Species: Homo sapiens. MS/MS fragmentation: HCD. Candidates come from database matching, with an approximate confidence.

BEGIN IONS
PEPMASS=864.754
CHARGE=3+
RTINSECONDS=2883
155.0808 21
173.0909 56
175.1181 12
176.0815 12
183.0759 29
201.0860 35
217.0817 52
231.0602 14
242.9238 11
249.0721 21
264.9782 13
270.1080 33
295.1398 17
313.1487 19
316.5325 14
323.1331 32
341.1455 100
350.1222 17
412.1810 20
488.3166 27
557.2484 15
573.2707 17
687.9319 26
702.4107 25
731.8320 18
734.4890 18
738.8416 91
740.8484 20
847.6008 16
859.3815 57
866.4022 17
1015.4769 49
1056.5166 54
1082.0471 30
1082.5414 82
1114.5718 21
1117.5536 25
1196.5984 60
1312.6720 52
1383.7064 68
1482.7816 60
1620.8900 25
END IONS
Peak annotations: y2 +DD (249.0721), y3 +T (350.1222), y9 (859.3815), y10 +R (1015.4769), y13 +VVV (1312.6720), y14 +A (1383.7064), y15 +V (1482.7816), y21^2 (1082.0471), y22^2 +A (1117.5536), y24^2 +SA (1196.5984), b2 +EA (201.0860), y2-H2O (231.0602), b2-H2O (183.0759), b3-H2O (270.1080), b4-H2O (341.1455), b5-H2O (412.1810), b22-H2O^2 (1056.5166), a2 (173.0909), internal PG (155.0808), internal TD (217.0817)
Sequence: EASAAEEADVHVAVVVRPGNAGLTDD (strong, 90%)
Molecular formula: C108H174N32O42 | Theoretical neutral mass: 2591.2463 Da | Explained intensity: 61% | Bond coverage: 10 of 25 | Protein's organism: Homo sapiens | Precursor neutral mass: 2591.240 Da